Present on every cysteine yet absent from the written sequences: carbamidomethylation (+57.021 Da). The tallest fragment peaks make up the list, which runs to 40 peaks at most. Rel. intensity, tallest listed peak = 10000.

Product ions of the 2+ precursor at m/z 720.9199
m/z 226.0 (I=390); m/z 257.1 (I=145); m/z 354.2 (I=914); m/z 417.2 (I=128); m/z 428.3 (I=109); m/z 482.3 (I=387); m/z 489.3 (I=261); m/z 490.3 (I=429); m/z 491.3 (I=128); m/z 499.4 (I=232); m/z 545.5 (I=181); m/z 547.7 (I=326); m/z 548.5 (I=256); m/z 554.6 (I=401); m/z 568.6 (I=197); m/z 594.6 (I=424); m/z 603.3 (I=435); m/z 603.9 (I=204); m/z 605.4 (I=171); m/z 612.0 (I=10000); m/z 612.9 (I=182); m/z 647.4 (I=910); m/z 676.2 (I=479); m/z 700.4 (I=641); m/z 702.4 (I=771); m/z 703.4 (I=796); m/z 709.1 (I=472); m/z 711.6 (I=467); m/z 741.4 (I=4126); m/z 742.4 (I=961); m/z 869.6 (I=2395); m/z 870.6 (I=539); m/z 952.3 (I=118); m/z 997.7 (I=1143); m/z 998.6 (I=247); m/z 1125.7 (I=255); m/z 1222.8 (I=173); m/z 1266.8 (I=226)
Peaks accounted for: 417.2 y3; 490.3 y8-H2O^2+; 499.4 y8^2+; 612.0 y10^2+; 647.4 y11^2+; 700.4 b6; 741.4 y6; 742.4 y6 iso1; 869.6 y7; 870.6 y7 iso1; 997.7 y8; 998.6 y8 iso1; 1125.7 y9; 1222.8 y10; 1266.8 b11
Sequence: FAPQKKPVQIER
Confidence: 99%
Mods: none
Elemental formula: C66H109N19O17
Theoretical neutral mass: 1439.8249 Da
Mass error: +0.3 ppm
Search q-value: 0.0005
Taxon: Staphylococcus aureus
Measured neutral mass: 1439.825 Da

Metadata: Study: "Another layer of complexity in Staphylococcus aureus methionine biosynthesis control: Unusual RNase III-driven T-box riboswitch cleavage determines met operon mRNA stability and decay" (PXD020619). The biological material was derived from Staphylococcus aureus subsp. aureus str. Newman. Recorded for this sample: strain: Newman; material: cells; medium: chemically defined medium without methionine; treatment: methionine addition after methionine deprivation; dose: 10 mM methionine. Protein digestion was performed with trypsin. Fragments were measured at unit resolution, so match them within 0.5 m/z.